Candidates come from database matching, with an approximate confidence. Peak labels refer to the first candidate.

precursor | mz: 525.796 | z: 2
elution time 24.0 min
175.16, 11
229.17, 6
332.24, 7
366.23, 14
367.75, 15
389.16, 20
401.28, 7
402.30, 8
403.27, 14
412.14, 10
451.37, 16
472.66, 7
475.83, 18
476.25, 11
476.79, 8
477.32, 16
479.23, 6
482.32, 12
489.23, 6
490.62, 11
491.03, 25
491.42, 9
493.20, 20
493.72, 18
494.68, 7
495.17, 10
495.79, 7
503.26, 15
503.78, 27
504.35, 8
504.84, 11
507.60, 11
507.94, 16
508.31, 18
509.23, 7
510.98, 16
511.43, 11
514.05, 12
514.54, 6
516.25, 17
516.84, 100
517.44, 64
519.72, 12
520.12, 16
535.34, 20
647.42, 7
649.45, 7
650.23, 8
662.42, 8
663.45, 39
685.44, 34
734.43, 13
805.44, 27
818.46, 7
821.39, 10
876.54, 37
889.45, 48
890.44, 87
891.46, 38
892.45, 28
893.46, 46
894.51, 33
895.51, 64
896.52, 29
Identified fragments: 175.16 y1+, 229.17 y2-NH3+, 516.25 y5+, 516.84 prec-H2O++, 535.34 b2+, 663.45 b3+, 734.43 b4+, 805.44 b5+, 876.54 b6+
Hits:
1. (+304.21)-TEQAAAR (prob. 98%)
PTMs: a TMTpro tag on the N-terminus
Bonds covered: 5 of 6
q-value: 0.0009
From protein: TATA element modulatory factor (TMF1, P82094)
Protein positions: 728-734
Organism: Homo sapiens
Neutral mass: 1049.577 Da
Residues whose order the peaks leave open: T1-E2

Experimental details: Sample origin: Homo sapiens. Sample details: material: cultured cells; mixed conditions: mesothelioma patient-derived cell lines 7T, 8T, 13T and healthy primary control cells. Digested with trypsin. Setup: Orbitrap Fusion Lumos, CID. Fragments were measured at unit resolution, so match them within 0.5 m/z.